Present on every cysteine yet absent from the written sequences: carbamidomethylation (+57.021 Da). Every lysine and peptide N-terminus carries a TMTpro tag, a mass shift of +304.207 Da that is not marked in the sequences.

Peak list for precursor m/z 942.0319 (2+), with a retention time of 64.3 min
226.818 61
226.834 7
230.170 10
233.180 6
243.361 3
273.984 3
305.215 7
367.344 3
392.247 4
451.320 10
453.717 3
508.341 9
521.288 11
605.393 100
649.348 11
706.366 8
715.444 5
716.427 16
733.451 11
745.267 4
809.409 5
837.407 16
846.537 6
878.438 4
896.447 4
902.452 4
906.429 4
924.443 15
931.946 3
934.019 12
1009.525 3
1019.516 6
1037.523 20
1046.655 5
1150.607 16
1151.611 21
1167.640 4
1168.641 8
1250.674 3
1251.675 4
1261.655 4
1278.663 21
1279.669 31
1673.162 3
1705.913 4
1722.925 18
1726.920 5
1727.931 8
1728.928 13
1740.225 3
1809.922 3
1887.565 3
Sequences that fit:
1. SEQGMSLLQPGK [99%]
Modified residues: only the fixed ones
Molecular formula: C69[13C]14H141N17[15N]4O25S
Monoisotopic mass: 1882.0479 Da
Precursor mass error: +0.7 ppm
Cleavages seen: 11 of 11
Stretches of unproven order: none
Peak annotations:
226.818 61 ?
226.834 7 ?
230.170 10 ?
233.180 6 ?
243.361 3 ?
273.984 3 ?
305.215 7 cleaved tag
367.344 3 ?
392.247 4 b1
451.320 10 y1
453.717 3 ?
508.341 9 y2
521.288 11 b2
605.393 100 y3
649.348 11 b3
706.366 8 b4
715.444 5 y4-H2O
716.427 16 y4-NH3
733.451 11 y4
745.267 4 ?
809.409 5 a5
837.407 16 b5
846.537 6 y5
878.438 4 ?
896.447 4 a6
902.452 4 ?
906.429 4 b6-H2O
924.443 15 b6
931.946 3 ?
934.019 12 ?
1009.525 3 a7
1019.516 6 b7-H2O
1037.523 20 b7
1046.655 5 y7
1150.607 16 b8
1151.611 21 b8 M+1
1167.640 4 ?
1168.641 8 ?
1250.674 3 a9
1251.675 4 a9 M+1
1261.655 4 ?
1278.663 21 b9
1279.669 31 b9 M+1
1673.162 3 ?
1705.913 4 ?
1722.925 18 ?
1726.920 5 ?
1727.931 8 ?
1728.928 13 ?
1740.225 3 ?
1809.922 3 ?
1887.565 3 ?

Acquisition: Digestion enzyme: trypsin. What were the spectra measured on? Orbitrap Fusion Lumos.